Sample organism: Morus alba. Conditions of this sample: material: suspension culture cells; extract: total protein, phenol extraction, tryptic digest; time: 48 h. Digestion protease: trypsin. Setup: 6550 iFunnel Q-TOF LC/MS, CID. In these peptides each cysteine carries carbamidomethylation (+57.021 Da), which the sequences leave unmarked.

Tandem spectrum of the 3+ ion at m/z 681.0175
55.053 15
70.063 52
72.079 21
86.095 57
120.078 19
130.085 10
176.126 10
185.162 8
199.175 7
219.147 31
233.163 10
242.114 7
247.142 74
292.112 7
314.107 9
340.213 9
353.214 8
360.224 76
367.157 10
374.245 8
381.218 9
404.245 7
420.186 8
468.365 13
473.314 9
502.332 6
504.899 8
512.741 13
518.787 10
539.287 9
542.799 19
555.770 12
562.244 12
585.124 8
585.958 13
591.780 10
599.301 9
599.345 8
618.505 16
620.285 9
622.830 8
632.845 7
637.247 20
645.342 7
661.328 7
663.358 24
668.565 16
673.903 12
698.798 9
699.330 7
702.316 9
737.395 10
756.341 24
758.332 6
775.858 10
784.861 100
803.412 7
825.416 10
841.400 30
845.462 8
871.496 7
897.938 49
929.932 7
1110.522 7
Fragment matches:
y5: 702.316
y6(2+) +H: 420.186
y9 +SIA: 1110.522
y9(2+): 555.770
y14(2+): 756.341
y15(2+) +G: 784.861
y16(2+) +L: 841.400
y17(2+) +L: 897.938
b2 +VF: 247.142
b3 +L: 360.224
b4 +L: 473.314
y15-18(2+): 775.858
a2: 219.147
internal-FLL: 374.245
imm. V: 72.079
imm. L/I: 86.095
imm. F: 120.078
Top candidate: VFLLGDSAGASIAHHMVCR
ID confidence: fairly confident, 90%
Mods: only the fixed ones
Elemental formula: C88H141N27O25S2
Monoisotopic mass: 2040.0033 Da
Precursor mass error: +13.4 ppm
Matched intensity: 52%
Cleavages seen: 7 of 18
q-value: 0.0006
Measured neutral mass: 2040.031 Da
Stretches of unproven order: V1-F2, D6-A10, S11-A13, H15-R19